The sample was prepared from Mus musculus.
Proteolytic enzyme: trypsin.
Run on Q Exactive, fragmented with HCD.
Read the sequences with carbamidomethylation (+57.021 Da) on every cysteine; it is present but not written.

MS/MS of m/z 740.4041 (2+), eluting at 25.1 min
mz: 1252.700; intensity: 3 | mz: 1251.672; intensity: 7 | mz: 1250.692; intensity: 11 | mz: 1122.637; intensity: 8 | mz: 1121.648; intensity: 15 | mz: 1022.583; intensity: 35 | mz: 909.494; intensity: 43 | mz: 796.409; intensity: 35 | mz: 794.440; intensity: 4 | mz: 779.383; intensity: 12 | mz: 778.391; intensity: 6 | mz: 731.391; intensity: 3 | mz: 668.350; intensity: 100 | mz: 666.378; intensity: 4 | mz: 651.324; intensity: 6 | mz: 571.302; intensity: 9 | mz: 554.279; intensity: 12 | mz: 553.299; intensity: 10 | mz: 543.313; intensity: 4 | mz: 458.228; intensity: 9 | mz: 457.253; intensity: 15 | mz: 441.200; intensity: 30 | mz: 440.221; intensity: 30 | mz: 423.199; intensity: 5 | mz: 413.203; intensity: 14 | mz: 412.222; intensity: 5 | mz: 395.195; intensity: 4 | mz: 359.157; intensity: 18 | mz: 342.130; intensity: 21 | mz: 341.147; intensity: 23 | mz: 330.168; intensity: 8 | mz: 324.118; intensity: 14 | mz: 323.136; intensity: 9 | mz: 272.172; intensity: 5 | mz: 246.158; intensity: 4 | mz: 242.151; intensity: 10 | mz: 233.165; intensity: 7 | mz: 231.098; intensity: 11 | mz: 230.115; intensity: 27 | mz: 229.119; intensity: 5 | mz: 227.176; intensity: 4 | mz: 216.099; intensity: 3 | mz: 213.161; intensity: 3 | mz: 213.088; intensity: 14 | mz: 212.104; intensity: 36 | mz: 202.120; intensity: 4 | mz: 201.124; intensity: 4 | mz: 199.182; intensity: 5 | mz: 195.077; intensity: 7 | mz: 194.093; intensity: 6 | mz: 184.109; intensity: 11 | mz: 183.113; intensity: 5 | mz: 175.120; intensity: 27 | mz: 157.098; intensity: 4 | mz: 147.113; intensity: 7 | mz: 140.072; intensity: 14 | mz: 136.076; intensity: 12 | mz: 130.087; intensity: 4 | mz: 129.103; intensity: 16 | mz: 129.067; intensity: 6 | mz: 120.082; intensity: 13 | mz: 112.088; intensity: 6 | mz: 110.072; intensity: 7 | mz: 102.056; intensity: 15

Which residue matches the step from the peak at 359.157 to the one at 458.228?
A gap of 99.071 fits valine (V), residue mass 99.068.

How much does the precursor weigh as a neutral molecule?
M = (m/z − 1.00728) × 2 = 1478.794 Da.

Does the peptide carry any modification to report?
None.

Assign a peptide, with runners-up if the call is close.
#1 QTEVLLQPNPNAR: 99%

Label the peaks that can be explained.
imm(E) at 102.056; imm(R-NH3) at 112.088; y1 at 175.120; internal LL-CO at 199.182; internal EV-CO at 201.124; a2 at 202.120; b2-H2O at 212.104; b2-NH3 at 213.088; internal VL at 213.161; internal LL at 227.176; internal EV at 229.119; b2 at 230.115; internal TE at 231.098; internal LQ at 242.151; y2 at 246.158; internal TEV at 330.168; b3-H2O at 341.147; b3-NH3 at 342.130; b3 at 359.157; internal PNPN at 423.199; b4-NH3 at 441.200; y4 at 457.253; b4 at 458.228; b5-H2O at 553.299; b5-NH3 at 554.279; y6-NH3 at 651.324; y6 at 668.350; parent-H2O++ at 731.391; y7-NH3 at 779.383; b7-H2O at 794.440; y7 at 796.409; y9 at 1022.583; y10 at 1121.648; y11 at 1250.692

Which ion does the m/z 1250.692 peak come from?
The ion observed at m/z 1250.692 is y11. It represents the last 11 residues (EVLLQPNPNAR), charge 1+.

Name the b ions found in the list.
b2, b3 and b4.

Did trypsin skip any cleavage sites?
None present.